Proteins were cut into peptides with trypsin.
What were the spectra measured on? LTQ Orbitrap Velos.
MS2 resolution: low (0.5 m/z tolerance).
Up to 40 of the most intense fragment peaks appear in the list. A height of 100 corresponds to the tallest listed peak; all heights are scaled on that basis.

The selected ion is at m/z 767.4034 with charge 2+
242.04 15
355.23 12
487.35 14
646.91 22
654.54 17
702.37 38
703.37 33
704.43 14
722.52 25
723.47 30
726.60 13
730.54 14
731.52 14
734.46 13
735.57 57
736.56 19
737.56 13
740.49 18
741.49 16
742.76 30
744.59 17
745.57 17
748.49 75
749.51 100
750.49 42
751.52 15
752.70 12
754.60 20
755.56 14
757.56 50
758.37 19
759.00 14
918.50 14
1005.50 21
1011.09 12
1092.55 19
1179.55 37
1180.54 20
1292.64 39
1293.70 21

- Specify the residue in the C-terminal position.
  Lysine, written K.

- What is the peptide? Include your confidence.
  #1 LQLSSSNTSEVIQK (confident, 99%)

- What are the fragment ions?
  487.35 = y4 | 918.50 = y8 | 1005.50 = y9 | 1092.55 = y10 | 1179.55 = y11 | 1292.64 = y12 | 646.91 = y12^2+ | 242.04 = b2 | 355.23 = b3 | 1180.54 = y11 isotope | 1293.70 = y12 isotope